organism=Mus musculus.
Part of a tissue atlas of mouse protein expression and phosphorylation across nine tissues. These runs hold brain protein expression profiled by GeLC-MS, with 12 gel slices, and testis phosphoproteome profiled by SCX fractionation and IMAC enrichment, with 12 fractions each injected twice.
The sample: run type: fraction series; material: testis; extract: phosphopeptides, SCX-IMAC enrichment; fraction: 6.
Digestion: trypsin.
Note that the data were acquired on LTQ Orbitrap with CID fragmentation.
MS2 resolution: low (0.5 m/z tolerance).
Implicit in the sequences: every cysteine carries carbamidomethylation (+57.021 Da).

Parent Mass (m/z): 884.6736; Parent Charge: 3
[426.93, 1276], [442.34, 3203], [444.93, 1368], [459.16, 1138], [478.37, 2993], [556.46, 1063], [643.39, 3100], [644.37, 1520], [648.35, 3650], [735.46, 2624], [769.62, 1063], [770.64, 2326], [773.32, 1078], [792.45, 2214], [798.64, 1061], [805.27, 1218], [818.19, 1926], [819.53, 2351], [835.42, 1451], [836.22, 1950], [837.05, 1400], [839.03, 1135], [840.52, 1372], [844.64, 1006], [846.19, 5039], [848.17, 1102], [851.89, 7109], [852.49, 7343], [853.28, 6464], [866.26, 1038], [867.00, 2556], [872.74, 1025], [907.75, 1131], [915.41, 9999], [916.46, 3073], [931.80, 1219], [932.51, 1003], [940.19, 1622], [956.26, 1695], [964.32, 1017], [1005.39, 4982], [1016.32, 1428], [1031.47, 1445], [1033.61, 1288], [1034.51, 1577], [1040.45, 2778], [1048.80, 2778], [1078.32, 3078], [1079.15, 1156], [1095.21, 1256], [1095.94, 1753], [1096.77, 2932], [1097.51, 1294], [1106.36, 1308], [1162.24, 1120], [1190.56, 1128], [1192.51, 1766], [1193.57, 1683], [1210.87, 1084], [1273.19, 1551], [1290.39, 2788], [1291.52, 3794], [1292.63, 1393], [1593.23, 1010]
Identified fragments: {"442.34": "y4", "556.46": "y5 +N", "426.93": "y7^2 +ES[+79.9663]", "773.32": "b7", "735.46": "b12^2", "1048.80": "b17^2", "1106.36": "b18^2 +N", "1210.87": "b20^2 +PL", "835.42": "y7-NH3", "1162.24": "b20-H3PO4^2", "1190.56": "b21-H3PO4^2"}
First choice: [-17.0265]-QFSVQAEDERES[+79.9663]TDDES[+79.9663]NPLGR
Assignment confidence: 40%
Other candidates: [-17.0265]-QFSVQAEDERES[+79.9663]T[+79.9663]DDESNPLGR 35%; [-17.0265]-QFSVQAEDEREST[+79.9663]DDES[+79.9663]NPLGR 20%
The peaks do not settle the modification site.